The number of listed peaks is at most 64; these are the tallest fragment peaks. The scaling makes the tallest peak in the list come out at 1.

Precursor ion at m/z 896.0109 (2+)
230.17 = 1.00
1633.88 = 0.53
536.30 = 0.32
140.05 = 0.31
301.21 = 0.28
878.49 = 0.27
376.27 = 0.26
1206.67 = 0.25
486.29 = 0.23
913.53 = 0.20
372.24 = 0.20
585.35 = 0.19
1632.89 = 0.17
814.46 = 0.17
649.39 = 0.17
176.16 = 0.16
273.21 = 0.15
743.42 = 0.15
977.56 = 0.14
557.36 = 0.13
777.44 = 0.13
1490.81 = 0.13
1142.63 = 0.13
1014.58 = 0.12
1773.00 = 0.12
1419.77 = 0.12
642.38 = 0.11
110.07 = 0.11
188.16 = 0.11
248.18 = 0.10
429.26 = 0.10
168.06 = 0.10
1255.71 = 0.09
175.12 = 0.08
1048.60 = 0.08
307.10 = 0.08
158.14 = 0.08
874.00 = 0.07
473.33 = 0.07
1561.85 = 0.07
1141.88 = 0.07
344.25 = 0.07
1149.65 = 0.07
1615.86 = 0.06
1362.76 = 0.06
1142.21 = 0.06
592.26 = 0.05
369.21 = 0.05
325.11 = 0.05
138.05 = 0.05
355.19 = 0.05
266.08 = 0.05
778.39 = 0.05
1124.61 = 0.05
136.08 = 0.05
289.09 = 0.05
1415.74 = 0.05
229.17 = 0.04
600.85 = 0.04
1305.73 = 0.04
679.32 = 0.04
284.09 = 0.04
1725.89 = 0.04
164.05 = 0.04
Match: (+229.16)-AAGGVGTAVTQIC(+57.02)K(+229.16) - 0.99
Mods: a TMT 6/10/11-plex tag on the N-terminus, carbamidomethylation on C13 and a TMT 6/10/11-plex tag on K14
Chemical formula: C71[13C]8H137N19[15N]2O23S
Calculated mass: 1790.0126 Da
Precursor mass error: -3.0 ppm
Matched intensity: 64%
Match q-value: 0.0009
Protein's organism: Nematostella vectensis
Observed mass: 1790.007 Da
Order taken from the database: none
Peak assignments: intact tag at 230.17, y2 at 536.30, b1 at 301.21, y5 at 878.49, y1 at 376.27, y9 at 1206.67, b4 at 486.29, b9 at 913.53, b2 at 372.24, b5 at 585.35, b8 at 814.46, y3 at 649.39, a1 at 273.21, b7 at 743.42, y6 at 977.56, a5 at 557.36, y4 at 777.44, y13 at 1490.81, b11 at 1142.63, b10 at 1014.58, y12 at 1419.77, b6 at 642.38, b3 at 429.26, b12 at 1255.71, y7 at 1048.60, a2 at 344.25, y8 at 1149.65, y11 at 1362.76, b11-H2O at 1124.61, b13 at 1415.74, y10 at 1305.73

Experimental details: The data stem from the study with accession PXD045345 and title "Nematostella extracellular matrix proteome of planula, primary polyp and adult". Derived from Nematostella vectensis. Sample details: material: decellularized mesoglea (extracellular matrix). The proteins were cleaved with trypsin. Acquisition was done on Q Exactive.